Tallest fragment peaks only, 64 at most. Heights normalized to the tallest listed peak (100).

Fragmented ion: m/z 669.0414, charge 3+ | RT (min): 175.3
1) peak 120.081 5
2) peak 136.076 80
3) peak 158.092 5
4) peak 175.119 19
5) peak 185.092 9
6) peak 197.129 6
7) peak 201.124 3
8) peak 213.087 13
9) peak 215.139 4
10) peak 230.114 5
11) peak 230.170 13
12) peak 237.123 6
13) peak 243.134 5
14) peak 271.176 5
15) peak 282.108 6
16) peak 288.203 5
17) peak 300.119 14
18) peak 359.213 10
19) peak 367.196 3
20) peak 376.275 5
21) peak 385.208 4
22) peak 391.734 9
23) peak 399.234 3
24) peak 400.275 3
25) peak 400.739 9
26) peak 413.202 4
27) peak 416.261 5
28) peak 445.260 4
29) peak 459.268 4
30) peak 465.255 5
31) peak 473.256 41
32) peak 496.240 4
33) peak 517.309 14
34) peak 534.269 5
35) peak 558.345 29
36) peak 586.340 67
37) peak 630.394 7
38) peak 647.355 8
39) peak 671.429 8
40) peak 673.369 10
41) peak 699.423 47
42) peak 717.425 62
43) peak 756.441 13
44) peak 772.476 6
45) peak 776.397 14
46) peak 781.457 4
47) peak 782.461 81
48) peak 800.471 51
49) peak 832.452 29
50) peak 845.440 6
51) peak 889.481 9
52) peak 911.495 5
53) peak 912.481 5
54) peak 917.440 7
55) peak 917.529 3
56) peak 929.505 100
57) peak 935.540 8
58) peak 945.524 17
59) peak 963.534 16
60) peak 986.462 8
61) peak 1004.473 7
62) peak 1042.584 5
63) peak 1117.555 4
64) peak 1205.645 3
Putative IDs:
  [TMT6plex]-ENLLTYLPDSLTQLR - 99%
Elemental formula: C87[13C]4H150N21[15N]O28
Bonds covered: 14 of 14
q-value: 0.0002
Source protein: Leucine-rich repeat-containing protein 1 (LRRC1, Q9BTT6)
What each peak is:
mz,ion
136.076,immonium Y
158.092,y1-NH3
175.119,y1
185.092,int PD-CO
197.129,int LT-H2O
201.124,int SL
213.087,int PD
215.139,int LT
230.114,int TQ
230.170,cleaved tag
271.176,y2-NH3
282.108,int PDS-H2O
288.203,y2
300.119,int PDS
359.213,b1
399.234,y3-NH3
413.202,int LPDS
416.261,y3
445.260,a2
465.255,y8^2
473.256,b2
517.309,y4
558.345,a3
586.340,b3
630.394,y5
671.429,a4
699.423,b4
717.425,y6
772.476,a5
782.461,b5-H2O
800.471,b5
832.452,y7
911.495,y8-H2O
912.481,y8-NH3
929.505,y8
935.540,a6
945.524,b6-H2O
963.534,b6
1042.584,y9
1205.645,y10

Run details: Sample source (organism): Homo sapiens. Sample conditions: material: lung tissue; clinical group: never-smoker lung adenocarcinoma without EGFR or ALK alteration; extract: tryptic peptides, high-pH reversed-phase fraction, global proteome; fraction: 10. Proteins were subjected to digestion with trypsin. Precursors were fragmented using HCD; instrument: Q Exactive.